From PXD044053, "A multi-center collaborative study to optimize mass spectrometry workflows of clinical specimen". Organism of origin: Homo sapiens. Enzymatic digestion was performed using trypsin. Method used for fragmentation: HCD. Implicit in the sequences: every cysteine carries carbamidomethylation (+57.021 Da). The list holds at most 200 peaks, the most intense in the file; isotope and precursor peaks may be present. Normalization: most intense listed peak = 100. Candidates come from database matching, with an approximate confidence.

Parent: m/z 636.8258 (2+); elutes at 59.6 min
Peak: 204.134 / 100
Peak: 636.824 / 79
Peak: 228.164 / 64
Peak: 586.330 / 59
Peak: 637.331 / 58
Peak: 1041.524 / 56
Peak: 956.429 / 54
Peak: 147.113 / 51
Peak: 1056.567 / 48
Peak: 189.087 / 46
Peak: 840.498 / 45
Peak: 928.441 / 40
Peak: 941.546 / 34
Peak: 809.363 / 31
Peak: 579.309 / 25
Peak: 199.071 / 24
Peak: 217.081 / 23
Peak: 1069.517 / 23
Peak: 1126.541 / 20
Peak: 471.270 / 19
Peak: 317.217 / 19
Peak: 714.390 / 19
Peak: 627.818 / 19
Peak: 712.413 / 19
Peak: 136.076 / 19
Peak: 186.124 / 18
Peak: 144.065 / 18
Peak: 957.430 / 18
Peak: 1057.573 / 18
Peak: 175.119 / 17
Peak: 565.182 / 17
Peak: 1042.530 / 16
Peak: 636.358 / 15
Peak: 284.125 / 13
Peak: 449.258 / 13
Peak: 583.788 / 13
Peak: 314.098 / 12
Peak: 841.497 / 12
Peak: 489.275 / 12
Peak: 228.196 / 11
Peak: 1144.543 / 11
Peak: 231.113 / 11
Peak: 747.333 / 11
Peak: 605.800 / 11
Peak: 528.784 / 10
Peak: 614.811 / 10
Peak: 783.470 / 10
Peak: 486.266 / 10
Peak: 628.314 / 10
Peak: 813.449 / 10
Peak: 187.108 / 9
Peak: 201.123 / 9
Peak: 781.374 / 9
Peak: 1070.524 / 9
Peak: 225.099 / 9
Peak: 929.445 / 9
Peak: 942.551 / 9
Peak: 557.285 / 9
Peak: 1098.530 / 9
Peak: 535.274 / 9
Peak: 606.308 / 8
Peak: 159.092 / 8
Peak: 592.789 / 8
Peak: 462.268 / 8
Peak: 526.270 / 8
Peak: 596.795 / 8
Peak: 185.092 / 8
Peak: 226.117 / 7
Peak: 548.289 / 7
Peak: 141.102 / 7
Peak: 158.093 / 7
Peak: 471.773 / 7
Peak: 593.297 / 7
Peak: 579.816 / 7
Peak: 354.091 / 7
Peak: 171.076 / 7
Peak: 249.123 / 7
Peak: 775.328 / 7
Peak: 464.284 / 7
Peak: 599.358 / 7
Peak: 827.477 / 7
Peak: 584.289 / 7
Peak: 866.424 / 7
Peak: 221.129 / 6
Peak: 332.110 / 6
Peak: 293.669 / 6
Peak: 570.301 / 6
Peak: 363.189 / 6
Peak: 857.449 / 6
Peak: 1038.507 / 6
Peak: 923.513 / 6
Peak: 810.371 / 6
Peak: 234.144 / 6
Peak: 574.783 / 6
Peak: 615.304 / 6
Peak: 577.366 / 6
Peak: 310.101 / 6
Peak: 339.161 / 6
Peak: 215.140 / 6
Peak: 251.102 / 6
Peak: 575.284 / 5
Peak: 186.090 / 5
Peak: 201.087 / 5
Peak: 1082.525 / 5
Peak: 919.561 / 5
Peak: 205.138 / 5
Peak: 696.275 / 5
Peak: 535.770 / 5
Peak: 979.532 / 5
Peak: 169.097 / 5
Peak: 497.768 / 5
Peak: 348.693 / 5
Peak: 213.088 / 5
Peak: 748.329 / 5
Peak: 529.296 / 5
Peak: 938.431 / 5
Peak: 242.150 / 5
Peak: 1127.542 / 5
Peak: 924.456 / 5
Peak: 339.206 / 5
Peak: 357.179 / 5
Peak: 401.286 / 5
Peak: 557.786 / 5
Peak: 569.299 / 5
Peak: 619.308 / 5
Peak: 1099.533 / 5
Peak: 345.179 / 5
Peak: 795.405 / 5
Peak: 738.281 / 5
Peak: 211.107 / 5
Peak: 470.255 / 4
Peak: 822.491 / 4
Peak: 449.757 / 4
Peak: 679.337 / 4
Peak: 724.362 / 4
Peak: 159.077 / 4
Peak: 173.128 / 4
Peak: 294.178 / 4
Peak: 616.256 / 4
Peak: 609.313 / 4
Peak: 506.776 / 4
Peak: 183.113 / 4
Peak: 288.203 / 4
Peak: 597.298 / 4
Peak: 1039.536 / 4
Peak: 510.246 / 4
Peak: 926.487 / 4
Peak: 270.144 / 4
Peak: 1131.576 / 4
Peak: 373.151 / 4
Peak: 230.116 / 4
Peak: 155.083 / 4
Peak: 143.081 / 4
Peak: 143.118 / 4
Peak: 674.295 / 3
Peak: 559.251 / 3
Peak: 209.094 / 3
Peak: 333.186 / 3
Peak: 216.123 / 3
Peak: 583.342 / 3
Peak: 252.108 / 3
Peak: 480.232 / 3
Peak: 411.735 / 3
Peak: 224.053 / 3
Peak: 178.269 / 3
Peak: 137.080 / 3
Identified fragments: none
Proposed sequence: no peptide assigned